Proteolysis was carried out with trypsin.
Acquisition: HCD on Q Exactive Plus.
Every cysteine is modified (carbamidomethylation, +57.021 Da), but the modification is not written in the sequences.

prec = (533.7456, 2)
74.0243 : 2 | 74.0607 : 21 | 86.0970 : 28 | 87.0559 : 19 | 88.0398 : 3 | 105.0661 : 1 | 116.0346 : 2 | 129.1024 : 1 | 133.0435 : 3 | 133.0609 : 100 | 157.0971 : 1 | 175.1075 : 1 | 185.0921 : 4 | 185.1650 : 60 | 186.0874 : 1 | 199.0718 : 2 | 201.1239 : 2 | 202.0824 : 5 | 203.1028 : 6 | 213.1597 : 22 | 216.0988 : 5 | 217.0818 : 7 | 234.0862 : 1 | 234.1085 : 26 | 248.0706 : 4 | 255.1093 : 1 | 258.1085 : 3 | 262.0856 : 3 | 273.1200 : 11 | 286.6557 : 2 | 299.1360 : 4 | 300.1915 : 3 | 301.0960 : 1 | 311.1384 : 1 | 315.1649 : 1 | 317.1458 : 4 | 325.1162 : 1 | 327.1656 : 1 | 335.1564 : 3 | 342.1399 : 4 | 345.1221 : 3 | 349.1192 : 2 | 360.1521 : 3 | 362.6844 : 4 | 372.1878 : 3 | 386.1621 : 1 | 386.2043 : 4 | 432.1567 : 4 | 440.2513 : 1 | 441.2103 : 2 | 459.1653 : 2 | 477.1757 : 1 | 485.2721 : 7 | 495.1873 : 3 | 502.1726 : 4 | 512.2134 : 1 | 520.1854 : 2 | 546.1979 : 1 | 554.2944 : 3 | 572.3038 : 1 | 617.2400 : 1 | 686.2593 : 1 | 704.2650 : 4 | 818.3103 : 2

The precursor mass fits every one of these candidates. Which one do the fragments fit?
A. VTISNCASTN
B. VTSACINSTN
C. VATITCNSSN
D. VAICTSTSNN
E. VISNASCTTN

E, i.e. VISNASCTTN. Per candidate, the matched b and y ions number 3 for A, 3 for B, 1 for C, 1 for D and 8 for E.

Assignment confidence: secure
Identified fragments: 133.0609 = y1; 234.1085 = y2; 335.1564 = y3; 495.1873 = y4; 213.1597 = b2; 300.1915 = b3; 485.2721 = b5; 572.3038 = b6; 116.0346 = y1-NH3; 216.0988 = y2-H2O; 217.0818 = y2-NH3; 317.1458 = y3-H2O; 477.1757 = y4-H2O; 554.2944 = b6-H2O; 185.1650 = a2; 175.1075 = internal TT-CO; 185.0921 = internal TT-H2O; 186.0874 = internal NA; 201.1239 = internal IS; 202.0824 = internal SN; 203.1028 = internal TT; 248.0706 = internal SC; 255.1093 = internal SNA-H2O; 262.0856 = internal CT; 273.1200 = internal SNA; 315.1649 = internal ISN; 349.1192 = internal SCT; 360.1521 = internal SNAS; 386.2043 = internal ISNA; 74.0607 = immonium T; 86.0970 = immonium L/I; 87.0559 = immonium N; 133.0435 = immonium C(cam)